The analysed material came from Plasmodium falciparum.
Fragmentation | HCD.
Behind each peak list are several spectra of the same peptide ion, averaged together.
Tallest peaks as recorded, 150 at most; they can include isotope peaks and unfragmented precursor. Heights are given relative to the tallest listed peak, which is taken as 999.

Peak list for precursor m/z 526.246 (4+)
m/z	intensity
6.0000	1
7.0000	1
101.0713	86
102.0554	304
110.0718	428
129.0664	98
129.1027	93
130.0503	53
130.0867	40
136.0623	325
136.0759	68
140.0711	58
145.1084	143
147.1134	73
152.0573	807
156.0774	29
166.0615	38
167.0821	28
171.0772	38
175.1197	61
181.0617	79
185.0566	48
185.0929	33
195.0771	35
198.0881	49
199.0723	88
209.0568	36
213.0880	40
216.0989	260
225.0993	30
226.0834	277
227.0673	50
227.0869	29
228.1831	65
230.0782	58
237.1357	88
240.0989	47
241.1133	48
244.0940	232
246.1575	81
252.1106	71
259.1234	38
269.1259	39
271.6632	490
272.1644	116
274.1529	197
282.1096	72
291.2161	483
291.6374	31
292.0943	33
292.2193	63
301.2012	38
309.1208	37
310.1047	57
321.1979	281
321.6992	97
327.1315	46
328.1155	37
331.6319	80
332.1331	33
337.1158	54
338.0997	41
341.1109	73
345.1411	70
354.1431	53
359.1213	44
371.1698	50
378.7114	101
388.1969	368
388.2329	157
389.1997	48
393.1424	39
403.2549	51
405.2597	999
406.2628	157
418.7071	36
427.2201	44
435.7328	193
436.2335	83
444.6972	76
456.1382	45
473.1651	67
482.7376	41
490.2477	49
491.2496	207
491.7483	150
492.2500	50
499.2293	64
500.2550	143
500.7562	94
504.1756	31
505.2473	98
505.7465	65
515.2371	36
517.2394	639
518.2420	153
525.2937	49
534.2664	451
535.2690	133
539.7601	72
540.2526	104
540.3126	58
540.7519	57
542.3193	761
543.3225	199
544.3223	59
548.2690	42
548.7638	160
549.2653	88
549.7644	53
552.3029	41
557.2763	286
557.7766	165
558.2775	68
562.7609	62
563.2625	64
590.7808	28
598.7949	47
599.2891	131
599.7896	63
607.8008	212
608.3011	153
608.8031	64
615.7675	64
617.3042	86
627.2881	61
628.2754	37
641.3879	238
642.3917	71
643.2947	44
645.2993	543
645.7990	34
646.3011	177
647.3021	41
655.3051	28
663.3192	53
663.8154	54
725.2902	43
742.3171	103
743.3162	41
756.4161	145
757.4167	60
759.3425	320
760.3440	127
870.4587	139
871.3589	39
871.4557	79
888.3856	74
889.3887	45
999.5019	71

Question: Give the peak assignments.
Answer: {"291.2161": "y1", "405.2597": "y2", "542.3193": "y3", "271.6632": "y3(2+)", "641.3879": "y4", "321.1979": "y4(2+)", "756.4161": "y5", "378.7114": "y5(2+)", "870.4587": "y6", "435.7328": "y6(2+)", "999.5019": "y7", "500.2550": "y7(2+)", "557.2763": "y8(2+)", "607.8008": "y9(2+)", "274.1529": "b1", "388.1969": "b2", "517.2394": "b3", "645.2993": "b4", "759.3425": "b5", "888.3856": "b6", "388.2329": "y2-NH3", "427.2201": "y6-NH3(2+)", "491.2496": "y7-H2O(2+)", "548.2690": "y8-H2O(2+)", "548.7638": "y8-NH3(2+)", "598.7949": "y9-H2O(2+)", "599.2891": "y9-NH3(2+)", "663.3192": "y10-H2O(2+)", "663.8154": "y10-NH3(2+)", "371.1698": "b2-NH3", "499.2293": "b3-H2O", "627.2881": "b4-H2O", "628.2754": "b4-NH3", "742.3171": "b5-NH3", "871.3589": "b6-NH3", "246.1575": "a1", "617.3042": "a4", "198.0881": "internal TN-H2O", "216.0989": "internal TN", "226.0834": "internal NE-H2O", "230.0782": "internal ND", "237.1357": "internal VH", "244.0940": "internal NE", "252.1106": "internal HN", "327.1315": "internal NET-H2O", "341.1109": "internal END-H2O", "345.1411": "internal NET", "359.1213": "internal END", "473.1651": "internal NEND", "101.0713": "imm(Q)", "102.0554": "imm(E)", "110.0718": "imm(H)", "145.1084": "whole tag", "227.0869": "internal NE-H2O 13C", "272.1644": "y3(2+) 13C", "292.2193": "y1 13C", "321.6992": "y4(2+) 13C", "389.1997": "b2 13C", "406.2628": "y2 13C", "436.2335": "y6(2+) 13C", "491.7483": "y7-H2O(2+) 13C", "492.2500": "y7-H2O(2+) 13C2", "500.7562": "y7(2+) 13C", "518.2420": "b3 13C", "543.3225": "y3 13C", "544.3223": "y3 13C2", "549.2653": "y8-NH3(2+) 13C", "549.7644": "y8-NH3(2+) 13C2", "557.7766": "y8(2+) 13C", "558.2775": "y8(2+) 13C2", "599.7896": "y9-NH3(2+) 13C", "608.3011": "y9(2+) 13C", "608.8031": "y9(2+) 13C2", "642.3917": "y4 13C", "646.3011": "b4 13C", "647.3021": "b4 13C2", "743.3162": "b5-NH3 13C", "757.4167": "y5 13C", "760.3440": "b5 13C", "871.4557": "y6 13C", "889.3887": "b6 13C"}

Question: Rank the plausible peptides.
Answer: [iTRAQ4plex]-ENEQNETNENDVHNK[iTRAQ4plex] (prob. 99%)

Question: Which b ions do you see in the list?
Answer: b1, b2, b3, b4, b5 and b6.

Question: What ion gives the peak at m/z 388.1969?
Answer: The peak at m/z 388.1969 is b2: the first 2 residues (EN), charge 1+.

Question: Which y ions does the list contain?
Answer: y1, y2, y3, y4, y5, y6, y7, y8 and y9.